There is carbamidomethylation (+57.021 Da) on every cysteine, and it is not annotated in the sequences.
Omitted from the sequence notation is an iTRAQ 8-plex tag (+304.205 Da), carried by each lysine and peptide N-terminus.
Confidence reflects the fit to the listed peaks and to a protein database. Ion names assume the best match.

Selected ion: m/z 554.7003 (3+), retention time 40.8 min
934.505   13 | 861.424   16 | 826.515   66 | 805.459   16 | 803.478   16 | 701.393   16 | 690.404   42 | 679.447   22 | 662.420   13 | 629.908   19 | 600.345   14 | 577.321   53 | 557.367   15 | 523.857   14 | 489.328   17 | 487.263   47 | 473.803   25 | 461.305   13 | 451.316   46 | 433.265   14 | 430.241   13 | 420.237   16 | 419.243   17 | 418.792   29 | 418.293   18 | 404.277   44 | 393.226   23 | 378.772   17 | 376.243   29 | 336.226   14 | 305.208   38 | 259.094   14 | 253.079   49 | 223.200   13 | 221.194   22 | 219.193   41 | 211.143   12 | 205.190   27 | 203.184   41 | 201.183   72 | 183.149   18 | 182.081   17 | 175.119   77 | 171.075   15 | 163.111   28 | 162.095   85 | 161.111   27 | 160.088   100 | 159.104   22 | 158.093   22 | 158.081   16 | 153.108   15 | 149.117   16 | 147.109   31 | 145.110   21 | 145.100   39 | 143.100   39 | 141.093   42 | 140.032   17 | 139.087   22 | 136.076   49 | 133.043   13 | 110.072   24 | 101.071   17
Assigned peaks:
ion	m/z
y1	175.119
y7	826.515
y8^2+	629.908
b1	404.277
b2^2+	418.792
b4^2+	523.857
y1-17	158.093
imm Q	101.071
tag ion	305.208
Possible identities:
- VKPLLQVTR (very likely)
Modified residues: only the fixed ones; Molecular formula: C62[13C]14H136N20[15N]2O18; Cleavages seen: 4 of 8; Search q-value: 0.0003; Order not shown by the fragments: P3-L4, L5-T8
Probably co-isolated: NTGIICTIGPASR, 3+, precursor 555.31. Ions: y4 430.241, y5 487.263, b3 577.321, y6 600.345, b4 690.404, y7 701.393, y8 861.424

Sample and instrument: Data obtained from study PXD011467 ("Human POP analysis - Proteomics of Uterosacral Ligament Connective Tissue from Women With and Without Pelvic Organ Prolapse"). The sample under study is from Homo sapiens. Conditions of this sample: material: uterosacral ligament connective tissue. The digesting enzyme was trypsin. Acquisition instrument: Q Exactive.